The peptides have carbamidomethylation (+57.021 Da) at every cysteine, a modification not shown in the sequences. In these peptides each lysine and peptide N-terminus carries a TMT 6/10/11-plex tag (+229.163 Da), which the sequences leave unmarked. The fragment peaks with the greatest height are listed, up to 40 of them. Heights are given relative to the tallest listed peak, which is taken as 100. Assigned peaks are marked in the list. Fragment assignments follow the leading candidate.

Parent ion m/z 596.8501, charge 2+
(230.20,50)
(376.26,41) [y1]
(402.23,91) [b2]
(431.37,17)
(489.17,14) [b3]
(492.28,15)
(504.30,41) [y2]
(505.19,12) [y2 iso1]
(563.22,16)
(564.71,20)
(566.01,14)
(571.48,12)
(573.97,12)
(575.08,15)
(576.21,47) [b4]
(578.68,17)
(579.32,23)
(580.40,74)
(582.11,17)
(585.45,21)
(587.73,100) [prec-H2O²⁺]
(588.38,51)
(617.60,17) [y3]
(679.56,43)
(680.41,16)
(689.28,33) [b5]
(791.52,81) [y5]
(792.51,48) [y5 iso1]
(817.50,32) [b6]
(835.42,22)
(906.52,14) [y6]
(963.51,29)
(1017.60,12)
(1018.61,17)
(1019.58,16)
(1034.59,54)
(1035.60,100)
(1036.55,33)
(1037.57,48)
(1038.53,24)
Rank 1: GDSSIQK
Confidence in the match: very strong, 99%
Formula: C45[13C]8H91N11[15N]2O17
Error: -0.7 ppm
Share of listed intensity explained: 42%
Protein match: Tyrosine-protein phosphatase non-receptor type 2 (PTPN2, P17706)
Species: Homo sapiens
Measured neutral mass: 1191.686 Da
Order taken from the database: none

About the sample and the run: The sample was sourced from Homo sapiens. The digestion used trypsin. MS2 spectra: CID, acquired on Orbitrap Fusion. Low-resolution MS/MS; allow 0.5 m/z on fragment masses.